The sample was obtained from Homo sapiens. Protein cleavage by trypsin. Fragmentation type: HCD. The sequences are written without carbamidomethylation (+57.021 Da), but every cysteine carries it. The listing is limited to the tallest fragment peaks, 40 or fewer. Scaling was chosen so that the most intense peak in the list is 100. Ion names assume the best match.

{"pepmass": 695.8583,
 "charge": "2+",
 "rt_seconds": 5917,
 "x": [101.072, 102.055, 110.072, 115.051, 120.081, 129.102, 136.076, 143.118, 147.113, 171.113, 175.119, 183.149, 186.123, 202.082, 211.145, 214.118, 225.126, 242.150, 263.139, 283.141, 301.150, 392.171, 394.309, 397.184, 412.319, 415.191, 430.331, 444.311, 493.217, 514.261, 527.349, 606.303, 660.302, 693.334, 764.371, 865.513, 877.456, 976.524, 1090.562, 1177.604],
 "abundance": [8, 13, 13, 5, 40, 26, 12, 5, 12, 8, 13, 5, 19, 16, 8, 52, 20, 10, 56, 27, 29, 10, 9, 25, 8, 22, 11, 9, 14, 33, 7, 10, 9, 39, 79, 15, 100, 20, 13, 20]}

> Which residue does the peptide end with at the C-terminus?
Arginine, written R.

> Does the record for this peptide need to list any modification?
Yes (carbamylation on the N-terminus).

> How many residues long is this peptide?
The peptide is 13 residues long.

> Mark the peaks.
175.119 -> y1+; 392.171 -> y3+; 493.217 -> y4+; 606.303 -> y5+; 693.334 -> y6+; 764.371 -> y7+; 877.456 -> y8+; 976.524 -> y9+; 1090.562 -> y10+; 1177.604 -> y11+; 115.051 -> b1+; 214.118 -> b2+; 301.150 -> b3+; 415.191 -> b4+; 514.261 -> b5+; 283.141 -> b3-H2O+; 397.184 -> b4-H2O+; 186.123 -> a2+; 202.082 -> internal SN

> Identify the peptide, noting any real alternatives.
* [+43.0058]-AVSNVIASLTCGR [0.99]